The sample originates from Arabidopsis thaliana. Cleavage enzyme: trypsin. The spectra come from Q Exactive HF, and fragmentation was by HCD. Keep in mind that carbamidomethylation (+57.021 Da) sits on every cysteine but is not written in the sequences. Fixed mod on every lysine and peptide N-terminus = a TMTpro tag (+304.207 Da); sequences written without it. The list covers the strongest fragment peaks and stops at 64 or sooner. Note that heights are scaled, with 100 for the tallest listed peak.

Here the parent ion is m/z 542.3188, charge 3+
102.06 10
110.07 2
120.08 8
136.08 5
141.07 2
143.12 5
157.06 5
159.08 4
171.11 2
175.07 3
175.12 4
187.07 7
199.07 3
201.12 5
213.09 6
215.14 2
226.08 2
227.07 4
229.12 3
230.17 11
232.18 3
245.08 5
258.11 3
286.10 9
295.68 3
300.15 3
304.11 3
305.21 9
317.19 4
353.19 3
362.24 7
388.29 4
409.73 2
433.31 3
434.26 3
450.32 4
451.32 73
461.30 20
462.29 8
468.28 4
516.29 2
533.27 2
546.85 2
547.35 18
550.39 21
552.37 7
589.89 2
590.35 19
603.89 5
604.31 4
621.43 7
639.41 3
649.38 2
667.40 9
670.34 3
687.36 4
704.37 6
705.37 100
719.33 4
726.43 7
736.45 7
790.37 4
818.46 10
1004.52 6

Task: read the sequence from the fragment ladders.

At charge 3+, a precursor m/z of 542.3188 gives a neutral mass of 1623.935 Da.

y series read C-terminus first; origin at water plus a proton (19.018):
y1 451.32: +432.30 = K(+304.21)
y2 550.39: +99.07 = V
y3 621.43: +71.04 = A
y4 736.45: +115.02 = D
Subtracting the last y ion from MH+: 888.49 = residues not identified by this step

b series | from N-terminus | start H+ (1.007):
b1 362.24: +361.23 = G with the terminal +304.21
b2 461.30: +99.06 = V
b3 590.35: +129.05 = E
b4 705.37: +115.02 = D
b5 818.46: +113.09 = L/I
b(n) 1004.52: +186.06 = possibly W, or A + D, or E + G (order not shown)
Going from the last b ion to the whole peptide (MH+ minus water): 602.41 = residues not identified by this step

Across the two ladders, b 818.46 to the complement of y 736.45: 71.04 = A

This spectrum was matched to GVEDLADAVK, which has a computed mass of 1623.933 Da. The ladders do not distinguish L from I.

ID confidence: very high, 99%
Fragment annotation: 451.32 y1 | 550.39 y2 | 621.43 y3 | 736.45 y4 | 362.24 b1 | 461.30 b2 | 590.35 b3 | 705.37 b4 | 818.46 b5 | 1004.52 b7 | 687.36 b4-H2O | 433.31 a2 | 143.12 int. AV-CO | 159.08 int. AD-CO | 171.11 int. AV | 187.07 int. AD | 201.12 int. VE-CO | 227.07 int. ED-H2O | 229.12 int. VE | 245.08 int. ED | 258.11 int. ADA | 300.15 int. DLA | 102.06 E immonium | 305.21 tag ion
Further peaks fit a co-eluting peptide: KADIGIAVADATDAAR/4 at m/z 542.32, with 175.12 y1 | 317.19 y3 | 533.27 y5 | 604.31 y6 | 719.33 y7 | 790.37 y8